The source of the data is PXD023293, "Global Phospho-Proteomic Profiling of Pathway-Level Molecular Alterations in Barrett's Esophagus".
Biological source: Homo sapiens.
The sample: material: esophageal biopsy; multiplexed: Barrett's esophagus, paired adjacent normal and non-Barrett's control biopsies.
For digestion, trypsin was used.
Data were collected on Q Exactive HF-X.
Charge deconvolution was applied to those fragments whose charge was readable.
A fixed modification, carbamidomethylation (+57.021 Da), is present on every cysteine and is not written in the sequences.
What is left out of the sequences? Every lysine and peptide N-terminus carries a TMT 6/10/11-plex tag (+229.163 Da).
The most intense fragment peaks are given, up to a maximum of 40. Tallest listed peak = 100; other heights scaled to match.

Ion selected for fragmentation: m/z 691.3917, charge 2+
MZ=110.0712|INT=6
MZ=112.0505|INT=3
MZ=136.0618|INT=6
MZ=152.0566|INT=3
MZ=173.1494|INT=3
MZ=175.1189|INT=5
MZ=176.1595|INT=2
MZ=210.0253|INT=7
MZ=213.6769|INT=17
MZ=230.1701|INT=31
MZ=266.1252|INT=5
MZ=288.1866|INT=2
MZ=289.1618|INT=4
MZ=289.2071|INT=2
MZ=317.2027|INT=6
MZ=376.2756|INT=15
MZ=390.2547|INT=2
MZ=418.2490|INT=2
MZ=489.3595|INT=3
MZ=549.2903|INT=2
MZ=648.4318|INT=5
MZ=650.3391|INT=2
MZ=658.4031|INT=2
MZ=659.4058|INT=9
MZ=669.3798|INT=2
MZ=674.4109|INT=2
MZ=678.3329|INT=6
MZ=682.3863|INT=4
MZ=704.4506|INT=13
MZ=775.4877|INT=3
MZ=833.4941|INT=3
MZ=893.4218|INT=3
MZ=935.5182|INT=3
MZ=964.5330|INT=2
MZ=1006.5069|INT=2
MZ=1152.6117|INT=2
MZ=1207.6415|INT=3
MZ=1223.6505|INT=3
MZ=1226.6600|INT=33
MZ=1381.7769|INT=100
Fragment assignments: 376.2756 y1 +K; 489.3595 y2 +L; 704.4506 y5 +GGT; 833.4941 y6 +E; 964.5330 y7 +M; 317.2027 b1 +S; 418.2490 b2 +T; 549.2903 b3 +M; 678.3329 b4 +E; 893.4218 b7 +GGT; 1006.5069 b8 +L; 289.2071 a1; 390.2547 a2; 650.3391 a4; 682.3863 p-18^2+; 1381.7769 p; 230.1701 tag ion
Hits:
#1 STMEGGTLK	0.99
Calculated monoisotopic mass: 1380.7688 Da; Error: +0.0 ppm; Cleavages seen: 6 of 8; Protein match: 1-phosphatidylinositol 4,5-bisphosphate phosphodiesterase gamma-2 (PLCG2, P16885); Location: 590-598; Observed mass: 1380.769 Da